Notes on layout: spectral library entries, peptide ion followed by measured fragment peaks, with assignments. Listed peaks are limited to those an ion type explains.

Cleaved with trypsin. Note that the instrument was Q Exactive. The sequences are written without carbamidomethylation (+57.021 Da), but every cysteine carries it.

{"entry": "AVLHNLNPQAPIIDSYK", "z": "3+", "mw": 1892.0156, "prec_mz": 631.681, "MZ": [835.4560,762.4252,906.4938,625.3193,226.1187,648.3834,745.3989,512.2357,183.1494,397.2085,535.2989,439.2565,738.4036,211.1447,147.1132,479.2372,297.1559,734.4305,620.3894,1131.6079,421.2563,1017.5269,143.1182,859.4802,251.1508,136.0757,365.1945,817.4426,252.1093,1114.5778,987.5377,310.1767,526.2881,171.1129,316.1511,130.0855,393.2617,324.2286], "h": [10000,8251,3705,3317,3275,2285,1935,1795,1790,1680,1599,1534,1475,1280,990,965,948,840,820,797,780,773,771,737,708,597,594,581,548,518,478,468,466,458,443,439,391,306], "label": ["y7","b7","y8","y5","PQ internal","b6","b7-NH3","y4","PI-CO internal","y3","b5","PIID internal","y6","PI internal","y1","HNLN internal","PQA internal","a7","a6","y10","b4","y9-NH3","a2","b8","LH internal","imm Y","LHN internal","y7-H2O","HN internal","y10-NH3","b9","y2","PIIDS internal","b2","IDS internal","y1-NH3","a4","PII internal"]}
Assignment confidence: 0.99

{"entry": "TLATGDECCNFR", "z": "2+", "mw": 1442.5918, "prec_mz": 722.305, "MZ": [187.1443,1229.4703,1057.3853,885.3348,1158.4357,215.1395,756.2935,1000.3666,596.2615,175.1192,173.0925,286.1758,1211.4585,145.0974,322.1884,185.1286,867.3223,274.1042], "h": [10000,6299,6211,5005,4470,4333,3364,1699,1549,1160,778,773,714,543,527,370,249,240], "label": ["a2","y10","y8","y6","y9","b2","y5","y7","y4","y1","AT internal","b3","y10-H2O","AT-CO internal","y2","LA internal","y6-H2O","TGD internal"]}
Assignment confidence: 0.99

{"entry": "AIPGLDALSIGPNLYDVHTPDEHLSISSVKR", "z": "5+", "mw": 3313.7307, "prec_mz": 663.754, "MZ": [1367.7303,776.4639,1982.9950,2307.1726,1468.7766,2364.1992,889.5479,383.1924,1819.9268,1605.8401,454.2308,576.3476,1155.6543,1587.8257,1704.9067,689.4323,1026.6074,506.2255,2096.0835,567.3168,1964.9760,2210.1265,269.1244,539.3204,992.0014,267.1099,2477.2866,239.1149,325.1883,607.3163,268.1664], "h": [10000,7285,7158,4941,4937,4866,3816,2465,2411,2311,2101,1974,1964,1931,1854,1721,1608,1357,1259,1195,1189,1056,832,820,603,602,545,533,528,476,457], "label": ["y12","y7","y17","y20","y13","y21","y8","PGLD internal","y16","y14","PGLDA internal","y5","y10","y14-H2O","y15","y6","y9","NLYD internal","y18","b6","y17-H2O","y19","GPN internal","a6","y17++","EH internal","y22","HT internal","PNL internal","y16+++","IPG internal"]}
Assignment confidence: 0.98

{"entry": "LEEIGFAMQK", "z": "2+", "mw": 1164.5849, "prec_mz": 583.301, "MZ": [129.1024,215.1401,243.1345,120.0812,258.1451,147.1131,130.0864,104.0535,102.0554,681.3359,372.1756,794.4200,923.4597,406.2119,477.2483], "h": [10000,2640,2205,1940,1930,1831,1520,1024,1001,979,780,449,366,356,331], "label": ["y1-H2O","a2","b2","imm F","y2-NH3","y1","y1-NH3","imm M","imm E","y6","b3","y7","y8","y3","y4"]}
Assignment confidence: 0.99